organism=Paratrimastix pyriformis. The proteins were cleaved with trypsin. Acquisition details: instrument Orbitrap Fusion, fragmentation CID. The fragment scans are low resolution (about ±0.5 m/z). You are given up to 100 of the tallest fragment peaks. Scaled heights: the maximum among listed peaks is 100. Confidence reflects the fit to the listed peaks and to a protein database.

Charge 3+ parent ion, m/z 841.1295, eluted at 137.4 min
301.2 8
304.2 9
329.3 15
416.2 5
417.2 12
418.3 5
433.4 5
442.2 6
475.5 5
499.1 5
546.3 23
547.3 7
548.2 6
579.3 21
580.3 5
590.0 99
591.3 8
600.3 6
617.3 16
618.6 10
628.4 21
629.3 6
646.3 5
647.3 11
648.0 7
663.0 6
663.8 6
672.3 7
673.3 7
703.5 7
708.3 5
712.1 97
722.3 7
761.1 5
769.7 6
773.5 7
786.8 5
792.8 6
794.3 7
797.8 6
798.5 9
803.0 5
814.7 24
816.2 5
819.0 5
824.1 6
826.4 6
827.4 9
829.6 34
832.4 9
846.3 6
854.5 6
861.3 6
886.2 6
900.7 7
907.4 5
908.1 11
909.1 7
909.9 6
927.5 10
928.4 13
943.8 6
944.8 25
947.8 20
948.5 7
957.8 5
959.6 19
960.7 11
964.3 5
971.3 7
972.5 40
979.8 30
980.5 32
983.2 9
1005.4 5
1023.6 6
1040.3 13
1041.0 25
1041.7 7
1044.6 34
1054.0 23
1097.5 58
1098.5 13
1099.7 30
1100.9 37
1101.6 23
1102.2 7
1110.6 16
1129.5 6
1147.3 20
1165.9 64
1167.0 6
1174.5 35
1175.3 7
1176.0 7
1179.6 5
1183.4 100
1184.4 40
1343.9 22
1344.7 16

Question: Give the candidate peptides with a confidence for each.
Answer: (+229.16)-VIGEWIGDEDLK(+229.16)EYLQR
Assignment confidence: 99%

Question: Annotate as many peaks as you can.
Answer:
| m/z | ion |
|---|---|
| 416.2 | y3 |
| 579.3 | y4 |
| 708.3 | y5 |
| 590.0 | y7++ |
| 647.3 | y8++ |
| 712.1 | y9++ |
| 769.7 | y10++ |
| 854.5 | y12++ |
| 947.8 | y13++ |
| 1041.0 | y15++ |
| 1097.5 | y16++ |
| 329.3 | b1 |
| 628.4 | b4 |
| 814.7 | b5 |
| 927.5 | b6 |
| 1099.7 | b8 |
| 1343.9 | b10 |
| 972.5 | b13++ |
| 1054.0 | b14++ |
| 1110.6 | b15++ |
| 1174.5 | b16++ |
| 1044.6 | b14-H2O++ |
| 301.2 | a1 |
| 1101.6 | b15-H2O++ or b15-NH3++ |
| 580.3 | y4 isotope |
| 629.3 | b4 isotope |
| 1344.7 | b10 isotope |

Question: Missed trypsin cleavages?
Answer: 1 left uncut: after K12.

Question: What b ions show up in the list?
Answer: b1, b4, b5, b6, b8, b10, b13, b14, b15 and b16.